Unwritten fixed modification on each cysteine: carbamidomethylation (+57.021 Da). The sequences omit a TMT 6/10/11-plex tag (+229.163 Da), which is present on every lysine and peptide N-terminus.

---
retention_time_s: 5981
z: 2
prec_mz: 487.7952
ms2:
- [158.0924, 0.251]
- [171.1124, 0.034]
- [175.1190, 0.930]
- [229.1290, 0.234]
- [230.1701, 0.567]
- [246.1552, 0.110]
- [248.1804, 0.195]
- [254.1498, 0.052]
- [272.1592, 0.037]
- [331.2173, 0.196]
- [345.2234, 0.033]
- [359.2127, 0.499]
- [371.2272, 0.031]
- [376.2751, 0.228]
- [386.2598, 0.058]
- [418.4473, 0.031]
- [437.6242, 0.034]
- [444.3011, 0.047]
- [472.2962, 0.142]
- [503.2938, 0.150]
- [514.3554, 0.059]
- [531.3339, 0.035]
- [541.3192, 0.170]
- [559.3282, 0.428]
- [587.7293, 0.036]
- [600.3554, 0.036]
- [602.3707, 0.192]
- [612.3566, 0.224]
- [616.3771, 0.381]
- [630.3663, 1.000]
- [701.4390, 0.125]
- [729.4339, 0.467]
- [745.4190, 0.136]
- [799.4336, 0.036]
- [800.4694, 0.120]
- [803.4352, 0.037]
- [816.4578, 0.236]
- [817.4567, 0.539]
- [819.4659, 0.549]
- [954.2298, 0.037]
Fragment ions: 175.1190 -> y1 +R, 246.1552 -> y2 +A, 345.2234 -> y3 +V, 503.2938 -> y5 +SA, 616.3771 -> y6 +L, 359.2127 -> b1 +E, 472.2962 -> b2 +L, 559.3282 -> b3 +S, 630.3663 -> b4 +A, 729.4339 -> b5 +V, 800.4694 -> b6 +A, 158.0924 -> y1-NH3, 229.1290 -> y2-NH3, 541.3192 -> b3-H2O, 612.3566 -> b4-H2O, 331.2173 -> a1, 444.3011 -> a2, 531.3339 -> a3, 602.3707 -> a4, 701.4390 -> a5, 171.1124 -> AV internal, 254.1498 -> LSA-H2O internal, 272.1592 -> LSA internal, 371.2272 -> LSAV internal, 230.1701 -> tag ion
Candidate: ELSAVAR
Estimated probability: 0.99
Residues the ladder does not order: none

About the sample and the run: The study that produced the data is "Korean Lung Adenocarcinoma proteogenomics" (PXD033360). In terms of species, the sample is from Homo sapiens. The sample: material: lung tissue; clinical group: never-smoker lung adenocarcinoma without EGFR or ALK alteration; extract: tryptic peptides, high-pH reversed-phase fraction, global proteome; fraction: 9. The digesting enzyme was trypsin. Instrument = Q Exactive; fragmentation = HCD.